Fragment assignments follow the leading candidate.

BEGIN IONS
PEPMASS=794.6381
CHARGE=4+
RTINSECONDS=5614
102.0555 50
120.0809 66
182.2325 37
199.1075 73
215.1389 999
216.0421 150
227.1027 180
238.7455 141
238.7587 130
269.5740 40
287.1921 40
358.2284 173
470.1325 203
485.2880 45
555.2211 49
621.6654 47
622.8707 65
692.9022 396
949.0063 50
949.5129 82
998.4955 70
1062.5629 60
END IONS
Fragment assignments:
y2 +PV	215.1389
b1 +(+229.16)-G	287.1921
b2 +A	358.2284
b8²⁺	622.8707
b10-H3PO4²⁺	692.9022
b15-H3PO4²⁺	949.0063
internal PT	199.1075
internal PE	227.1027
internal PEY(+79.97)	470.1325
Imm-E	102.0555
Imm-F	120.0809
Imm-Y(ph)	216.0421
b15-H3PO4²⁺ isotope	949.5129
Call: (+229.16)-GAPPSTFK(+229.16)GT(+79.97)PTAENPEY(+79.97)LGLDVPV (60%) or (+229.16)-GAPPSTFK(+229.16)GT(+79.97)PT(+79.97)AENPEYLGLDVPV (10%) or (+229.16)-GAPPS(+79.97)TFK(+229.16)GTPTAENPEY(+79.97)LGLDVPV (5%) or (+229.16)-GAPPST(+79.97)FK(+229.16)GTPTAENPEY(+79.97)LGLDVPV (5%)
Too few site-determining ions to place the modification firmly.
Protein's organism: Homo sapiens
Measured neutral mass: 3174.523 Da

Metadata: The biological material was derived from Homo sapiens. Digestion was done with trypsin. How were the spectra acquired? On Q Exactive, using HCD.